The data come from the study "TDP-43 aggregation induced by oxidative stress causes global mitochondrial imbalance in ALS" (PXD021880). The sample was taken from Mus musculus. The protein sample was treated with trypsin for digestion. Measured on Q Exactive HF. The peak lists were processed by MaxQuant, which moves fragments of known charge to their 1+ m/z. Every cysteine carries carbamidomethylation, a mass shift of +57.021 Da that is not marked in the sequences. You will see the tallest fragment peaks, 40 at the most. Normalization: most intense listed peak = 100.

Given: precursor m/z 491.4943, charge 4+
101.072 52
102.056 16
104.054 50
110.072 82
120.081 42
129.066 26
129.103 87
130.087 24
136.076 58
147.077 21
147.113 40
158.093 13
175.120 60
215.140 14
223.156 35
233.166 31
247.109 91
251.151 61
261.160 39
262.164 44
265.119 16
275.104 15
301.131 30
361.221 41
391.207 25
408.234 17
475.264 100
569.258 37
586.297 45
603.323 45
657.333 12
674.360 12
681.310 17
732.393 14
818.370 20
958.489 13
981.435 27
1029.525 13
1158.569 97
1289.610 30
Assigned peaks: 175.120 = y1 +R, 361.221 = y3 +SV, 475.264 = y4 +N, 603.323 = y5 +Q, 674.360 = y6 +A, 251.151 = b2 +HL, 732.393 = b6, 958.489 = b8 +PE, 1029.525 = b9 +A, 1158.569 = b10 +E, 1289.610 = b11 +M, 158.093 = y1-NH3, 586.297 = y5-NH3, 657.333 = y6-NH3, 223.156 = a2, 215.140 = int LT, 101.072 = Imm-Q, 102.056 = Imm-E, 104.054 = Imm-M, 110.072 = Imm-H
ID: HLTSRHPEAEMAQNSVR
Confidence in the match: confident
Molecular formula: C80H131N29O27S | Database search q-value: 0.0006 | From protein: Junction plakoglobin (Jup, Q02257) | Protein positions: 461-477 | Precursor neutral mass: 1961.948 Da